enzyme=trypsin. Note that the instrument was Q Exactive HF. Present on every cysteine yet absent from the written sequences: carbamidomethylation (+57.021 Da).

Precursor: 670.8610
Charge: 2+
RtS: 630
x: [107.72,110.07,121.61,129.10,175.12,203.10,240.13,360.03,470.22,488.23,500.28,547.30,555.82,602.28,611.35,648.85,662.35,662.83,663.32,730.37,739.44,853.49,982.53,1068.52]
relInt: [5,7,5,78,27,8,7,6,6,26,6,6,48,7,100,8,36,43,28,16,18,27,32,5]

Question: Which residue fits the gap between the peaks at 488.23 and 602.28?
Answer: A residue mass of 114.04, that of asparagine (N), matches the observed gap of 114.05.

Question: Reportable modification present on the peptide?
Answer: Modifications to report: none.

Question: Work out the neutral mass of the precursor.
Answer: The m/z less the proton mass (1.00728), all multiplied by 2, is 1339.707 Da.

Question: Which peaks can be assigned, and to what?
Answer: 175.12 y1 +R, 611.35 y5, 739.44 y6 +K, 853.49 y7 +N, 982.53 y8 +E, 555.82 y9^2 +K, 488.23 b4, 602.28 b5 +N, 730.37 b6 +K, 547.30 y9-NH3^2, 470.22 b4-H2O, 203.10 a2, 662.35 prec-NH3^2, 500.28 internal-KENK

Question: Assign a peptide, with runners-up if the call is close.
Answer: TEKENKPPIER (0.99)

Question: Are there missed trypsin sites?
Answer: The number of missed sites is 1: after K3.